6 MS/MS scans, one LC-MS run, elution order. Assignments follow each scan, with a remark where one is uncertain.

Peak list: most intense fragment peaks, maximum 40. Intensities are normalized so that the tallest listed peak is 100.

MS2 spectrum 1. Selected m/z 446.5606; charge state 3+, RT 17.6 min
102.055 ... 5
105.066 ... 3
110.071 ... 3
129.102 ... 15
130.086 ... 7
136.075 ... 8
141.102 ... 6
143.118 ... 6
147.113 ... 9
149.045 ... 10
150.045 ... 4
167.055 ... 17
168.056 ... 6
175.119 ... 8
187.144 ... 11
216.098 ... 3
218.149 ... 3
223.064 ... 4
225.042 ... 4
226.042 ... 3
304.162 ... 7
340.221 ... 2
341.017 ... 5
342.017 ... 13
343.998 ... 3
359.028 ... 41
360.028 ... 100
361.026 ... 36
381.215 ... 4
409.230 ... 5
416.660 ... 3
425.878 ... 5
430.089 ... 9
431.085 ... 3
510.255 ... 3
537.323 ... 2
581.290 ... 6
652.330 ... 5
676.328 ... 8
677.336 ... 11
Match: KNK[+57.0215]EEAAEYAK
Estimated confidence: 0.25
Alternative assignments: KNKE[+57.0215]EAAEYAK, probability 0.05; KNKEE[+57.0215]AAEYAK, probability 0.05
The doubt is over which residue is modified.
Ion assignments (best match): [(102.055, "imm E"), (129.102, "y1-H2O"), (130.086, "y1-NH3"), (136.075, "imm Y"), (147.113, "y1"), (218.149, "y2"), (381.215, "y3"), (510.255, "y4"), (581.290, "y5"), (652.330, "y6")]

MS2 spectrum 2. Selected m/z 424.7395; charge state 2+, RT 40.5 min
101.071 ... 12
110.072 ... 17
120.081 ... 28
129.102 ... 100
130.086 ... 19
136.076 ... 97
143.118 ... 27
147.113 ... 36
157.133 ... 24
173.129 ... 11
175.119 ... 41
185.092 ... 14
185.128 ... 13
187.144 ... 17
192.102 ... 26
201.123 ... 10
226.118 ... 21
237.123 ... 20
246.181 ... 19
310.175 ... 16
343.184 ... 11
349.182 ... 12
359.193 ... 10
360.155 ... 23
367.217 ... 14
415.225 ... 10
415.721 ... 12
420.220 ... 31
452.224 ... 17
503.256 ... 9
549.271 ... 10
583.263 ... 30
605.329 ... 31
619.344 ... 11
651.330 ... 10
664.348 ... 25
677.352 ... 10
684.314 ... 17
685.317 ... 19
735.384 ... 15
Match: LASSLT[+27.9949]TK
Estimated confidence: 0.25
Alternative assignments: LASSLTT[+27.9949]K, probability 0.25; LAS[+27.9949]SLTTK, probability 0.20; LASS[+27.9949]LTTK, probability 0.20
The doubt is over which residue is modified.
Ion assignments (best match): [(129.102, "y1-H2O"), (130.086, "y1-NH3"), (147.113, "y1"), (157.133, "a2"), (185.128, "b2"), (359.193, "b4"), (664.348, "y6"), (735.384, "y7")]

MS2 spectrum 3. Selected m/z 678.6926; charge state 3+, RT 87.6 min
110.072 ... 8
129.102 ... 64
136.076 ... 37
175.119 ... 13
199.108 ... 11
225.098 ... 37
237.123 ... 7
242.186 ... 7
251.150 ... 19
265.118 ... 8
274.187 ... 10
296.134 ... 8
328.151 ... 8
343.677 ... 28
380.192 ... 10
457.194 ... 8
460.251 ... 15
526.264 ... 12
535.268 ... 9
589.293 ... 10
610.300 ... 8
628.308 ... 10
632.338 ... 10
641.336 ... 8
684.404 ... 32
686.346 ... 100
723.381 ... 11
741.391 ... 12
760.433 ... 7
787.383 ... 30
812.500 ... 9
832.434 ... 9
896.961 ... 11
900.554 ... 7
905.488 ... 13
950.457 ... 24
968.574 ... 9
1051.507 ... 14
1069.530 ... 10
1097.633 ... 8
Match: SHAEDLGNLEGVKPAVLT[+27.9949]R
Estimated confidence: 0.35
Ion assignments: [(110.072, "imm H"), (175.119, "y1"), (225.098, "b2"), (296.134, "b3"), (684.404, "y6"), (812.500, "y7"), (905.488, "y17++"), (1097.633, "y10")]

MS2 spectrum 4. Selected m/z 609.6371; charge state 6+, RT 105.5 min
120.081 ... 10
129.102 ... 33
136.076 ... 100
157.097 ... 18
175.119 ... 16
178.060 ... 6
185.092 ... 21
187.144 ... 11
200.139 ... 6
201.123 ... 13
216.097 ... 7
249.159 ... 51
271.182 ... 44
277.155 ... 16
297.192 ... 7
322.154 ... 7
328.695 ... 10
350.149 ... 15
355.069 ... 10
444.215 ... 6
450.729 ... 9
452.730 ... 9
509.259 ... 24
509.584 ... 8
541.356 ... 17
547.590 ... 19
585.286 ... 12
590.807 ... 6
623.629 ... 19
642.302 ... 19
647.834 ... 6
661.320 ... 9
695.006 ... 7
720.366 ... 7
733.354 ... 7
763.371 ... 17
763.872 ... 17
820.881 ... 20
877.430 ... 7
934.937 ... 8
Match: YLPSPAKPDPNLYNTLDLN[+0.9840]GGKGGPGDEDDPLRR
Estimated confidence: 0.90
Formula: C159H246N44O55
Ion assignments: [(136.076, "imm Y"), (157.097, "internal PS-CO"), (175.119, "y1"), (185.092, "internal PS"), (200.139, "internal AK"), (216.097, "internal NT"), (249.159, "a2"), (271.182, "y4++"), (277.155, "b2"), (297.192, "internal PAK"), (328.695, "y5++"), (450.729, "y7++"), (541.356, "y4"), (547.590, "y16+++"), (585.286, "y10++"), (590.807, "b11++"), (623.629, "y18+++"), (642.302, "y12++"), (661.320, "y19+++"), (695.006, "y20+++"), (720.366, "b13-NH3++"), (763.371, "y15++"), (763.872, "y15++ isotope"), (820.881, "y16++"), (877.430, "y17++"), (934.937, "y18++")]

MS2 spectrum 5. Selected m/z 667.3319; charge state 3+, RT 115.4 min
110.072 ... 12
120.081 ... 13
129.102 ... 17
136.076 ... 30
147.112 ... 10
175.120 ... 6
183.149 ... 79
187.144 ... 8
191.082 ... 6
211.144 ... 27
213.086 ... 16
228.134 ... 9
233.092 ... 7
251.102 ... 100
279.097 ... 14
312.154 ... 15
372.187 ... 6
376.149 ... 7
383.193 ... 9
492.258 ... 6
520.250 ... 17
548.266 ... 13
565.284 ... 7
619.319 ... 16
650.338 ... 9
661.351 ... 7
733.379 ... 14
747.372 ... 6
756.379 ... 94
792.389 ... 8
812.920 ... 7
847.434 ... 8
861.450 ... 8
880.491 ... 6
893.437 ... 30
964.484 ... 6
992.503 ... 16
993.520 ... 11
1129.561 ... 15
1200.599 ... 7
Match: DYPLPDVAHVTMLSAS[+27.9949]QK
Estimated confidence: 0.65
Alternative assignments: DYPLPDVAHVTMLS[+27.9949]ASQK, probability 0.25
The doubt is over which residue is modified.
Ion assignments (best match): [(110.072, "imm H"), (129.102, "y1-H2O"), (136.076, "imm Y"), (147.112, "y1"), (183.149, "internal PL-CO"), (211.144, "internal PL"), (213.086, "internal PD"), (251.102, "a2"), (279.097, "b2"), (312.154, "internal PDV"), (372.187, "y3-H2O"), (376.149, "b3"), (383.193, "internal PDVA"), (520.250, "internal PDVAH"), (548.266, "y5"), (565.284, "y10++"), (619.319, "internal PDVAHV"), (650.338, "y12++"), (661.351, "y6"), (747.372, "y14-H2O++"), (756.379, "y14++"), (792.389, "y7"), (812.920, "y15++"), (861.450, "y16++"), (893.437, "y8"), (992.503, "y9"), (1129.561, "y10"), (1200.599, "y11")]

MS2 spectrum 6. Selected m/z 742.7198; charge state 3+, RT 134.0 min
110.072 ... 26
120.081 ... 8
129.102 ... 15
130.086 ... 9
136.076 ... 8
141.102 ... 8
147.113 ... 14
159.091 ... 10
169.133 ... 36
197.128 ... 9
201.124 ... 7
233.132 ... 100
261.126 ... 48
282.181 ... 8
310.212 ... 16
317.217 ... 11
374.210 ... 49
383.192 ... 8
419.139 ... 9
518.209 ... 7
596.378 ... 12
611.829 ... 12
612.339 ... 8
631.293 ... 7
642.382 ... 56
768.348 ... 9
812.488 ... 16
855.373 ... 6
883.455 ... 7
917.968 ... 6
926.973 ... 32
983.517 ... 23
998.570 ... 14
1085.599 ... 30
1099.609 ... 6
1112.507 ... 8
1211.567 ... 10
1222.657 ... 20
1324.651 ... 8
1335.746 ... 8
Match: M[+15.9949]LISSEDVLHSWAVPS[+27.9949]LGLK
Estimated confidence: 0.85
Formula: C100H160N24O31S
Ion assignments: [(110.072, "imm H"), (129.102, "y1-H2O"), (130.086, "y1-NH3"), (147.113, "y1"), (159.091, "imm W"), (197.128, "b2-CH4SO"), (201.124, "internal IS"), (233.132, "a2"), (261.126, "b2"), (310.212, "b3-CH4SO"), (317.217, "y3"), (374.210, "b3"), (383.192, "internal AVPS[+27.9949]"), (419.139, "internal SSED"), (611.829, "y11++"), (642.382, "y6"), (812.488, "y8"), (883.455, "y16++"), (917.968, "y17-H2O++"), (926.973, "y17++"), (983.517, "y18++"), (998.570, "y9"), (1085.599, "y10"), (1222.657, "y11"), (1335.746, "y12")]

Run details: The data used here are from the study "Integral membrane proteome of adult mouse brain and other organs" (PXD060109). The specimen is from Mus musculus. Sample details: genotype: wild type; material: spleen; extract: integral membrane fraction (carbonate-extracted); time: adult. Proteins were digested with trypsin.